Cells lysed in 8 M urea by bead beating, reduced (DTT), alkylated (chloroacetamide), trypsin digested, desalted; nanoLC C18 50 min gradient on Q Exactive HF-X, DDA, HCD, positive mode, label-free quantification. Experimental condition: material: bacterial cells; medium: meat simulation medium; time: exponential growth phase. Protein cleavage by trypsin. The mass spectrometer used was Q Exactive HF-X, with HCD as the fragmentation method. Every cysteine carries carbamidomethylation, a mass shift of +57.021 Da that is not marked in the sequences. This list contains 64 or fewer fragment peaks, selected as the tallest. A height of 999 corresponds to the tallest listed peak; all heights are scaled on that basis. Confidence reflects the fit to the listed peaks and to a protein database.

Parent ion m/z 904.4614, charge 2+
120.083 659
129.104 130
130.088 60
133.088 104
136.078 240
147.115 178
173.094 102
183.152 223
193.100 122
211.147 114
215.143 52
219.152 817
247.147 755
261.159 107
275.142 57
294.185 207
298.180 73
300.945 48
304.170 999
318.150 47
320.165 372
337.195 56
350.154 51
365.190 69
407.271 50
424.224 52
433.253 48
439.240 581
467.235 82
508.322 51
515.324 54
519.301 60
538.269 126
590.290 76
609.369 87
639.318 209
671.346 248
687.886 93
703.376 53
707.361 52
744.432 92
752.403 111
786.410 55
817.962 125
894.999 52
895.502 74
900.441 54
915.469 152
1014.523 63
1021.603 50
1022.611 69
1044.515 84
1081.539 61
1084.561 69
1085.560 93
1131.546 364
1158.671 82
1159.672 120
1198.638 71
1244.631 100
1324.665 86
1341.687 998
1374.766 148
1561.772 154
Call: FVGYPISEYLTNYNK
Conf.: 99%
Modified residues: none
Elemental formula: C86H122N18O25
Precursor error: +14.0 ppm
Explained intensity: 73%
Observed mass: 1806.908 Da
Assigned peaks: {"y(1)": 147.12, "y(2)": 261.16, "y(3)": 424.22, "y(4)": 538.27, "y(5)": 639.32, "y(6)": 752.40, "y(7)": 915.47, "y(8)": 1044.52, "y(9)": 1131.55, "y(10)": 1244.63, "y(11)": 1341.69, "y(11) 2+": 671.35, "y(13)": 1561.77, "b(2)": 247.15, "b(3)": 304.17, "b(4)": 467.24, "y(1)-H2O": 129.10, "y(1)-NH3": 130.09, "y(11)-NH3": 1324.67, "a(2)": 219.15, "a(4)": 439.24, "int PI-CO": 183.15, "int PI": 211.15, "int LT": 215.14, "int PIS": 298.18, "int GYP": 318.15, "int PISEY": 590.29, "int PISEYL": 703.38, "F immonium": 120.08, "Y immonium": 136.08}
Likely interfering peptide: TAFISQHDIAITTLFK, charge 2, m/z 903.51; its peaks: b(2) 173.09, y(2) 294.19, b(3) 320.17, y(3) 407.27, b(4) 433.25, y(4) 508.32, y(5) 609.37, y(9) 1021.60, b(10) 1084.56, y(10) 1158.67